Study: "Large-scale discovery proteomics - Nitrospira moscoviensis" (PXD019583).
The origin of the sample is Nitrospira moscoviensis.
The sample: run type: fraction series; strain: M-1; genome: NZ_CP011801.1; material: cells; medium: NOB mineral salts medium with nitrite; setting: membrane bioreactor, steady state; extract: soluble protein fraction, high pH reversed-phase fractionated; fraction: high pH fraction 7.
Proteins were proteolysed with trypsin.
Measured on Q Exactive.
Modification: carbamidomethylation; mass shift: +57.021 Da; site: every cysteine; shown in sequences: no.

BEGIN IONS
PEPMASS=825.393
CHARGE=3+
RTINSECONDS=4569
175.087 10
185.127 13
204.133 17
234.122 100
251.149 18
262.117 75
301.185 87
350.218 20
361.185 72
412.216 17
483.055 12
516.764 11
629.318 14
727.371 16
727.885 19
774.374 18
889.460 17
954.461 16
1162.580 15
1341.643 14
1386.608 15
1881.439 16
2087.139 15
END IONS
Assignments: 204.133: y2, 301.185: y3, 629.318: y6, 262.117: b2, 361.185: b3, 412.216: y4-NH3, 234.122: a2
Proposed peptide: NFVVGAGNQFAHAACMAVAEQPGK
Confidence: low, 60%